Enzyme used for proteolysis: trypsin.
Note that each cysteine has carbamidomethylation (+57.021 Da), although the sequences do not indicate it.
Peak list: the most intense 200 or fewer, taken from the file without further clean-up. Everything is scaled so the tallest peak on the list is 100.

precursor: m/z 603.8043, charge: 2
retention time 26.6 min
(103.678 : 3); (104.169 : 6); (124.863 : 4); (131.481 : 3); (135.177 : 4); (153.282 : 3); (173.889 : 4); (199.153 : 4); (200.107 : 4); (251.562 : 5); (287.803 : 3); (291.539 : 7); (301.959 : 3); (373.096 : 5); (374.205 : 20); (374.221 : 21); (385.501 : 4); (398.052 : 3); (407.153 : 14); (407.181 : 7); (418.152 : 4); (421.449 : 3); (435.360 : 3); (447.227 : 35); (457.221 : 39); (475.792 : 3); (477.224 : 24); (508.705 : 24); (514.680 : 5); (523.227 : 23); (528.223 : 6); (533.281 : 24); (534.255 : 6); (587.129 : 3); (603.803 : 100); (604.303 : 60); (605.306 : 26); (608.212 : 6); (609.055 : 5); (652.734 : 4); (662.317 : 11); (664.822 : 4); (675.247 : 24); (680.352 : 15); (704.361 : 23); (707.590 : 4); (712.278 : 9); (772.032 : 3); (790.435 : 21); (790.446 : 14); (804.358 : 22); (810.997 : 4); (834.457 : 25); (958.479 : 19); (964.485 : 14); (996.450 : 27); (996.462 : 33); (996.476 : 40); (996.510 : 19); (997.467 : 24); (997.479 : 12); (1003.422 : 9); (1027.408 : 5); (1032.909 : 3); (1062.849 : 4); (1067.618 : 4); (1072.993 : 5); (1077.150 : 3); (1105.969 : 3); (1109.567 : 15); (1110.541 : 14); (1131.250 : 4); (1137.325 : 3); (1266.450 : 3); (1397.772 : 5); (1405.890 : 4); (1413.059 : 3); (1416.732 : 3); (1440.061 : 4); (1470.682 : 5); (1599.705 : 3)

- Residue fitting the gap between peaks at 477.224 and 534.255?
  The step is 57.031; glycine (G) has residue mass 57.021 and matches it.

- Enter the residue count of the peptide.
  A total of 12 residues.

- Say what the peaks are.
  {"477.22": "y5", "534.26": "y6", "704.36": "y8", "996.46": "y10", "1109.57": "y11", "374.21": "b3", "603.80": "prec++", "604.30": "prec++ isotope", "997.47": "y10 isotope"}

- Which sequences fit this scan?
  PLYEGLGSGGEK
Estimated confidence: 0.99

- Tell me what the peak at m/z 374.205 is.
  Peak at m/z 374.205, assigned b3: the first 3 residues (PLY), charge 1+.

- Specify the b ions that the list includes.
  b3.

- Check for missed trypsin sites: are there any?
  Missed sites: 0.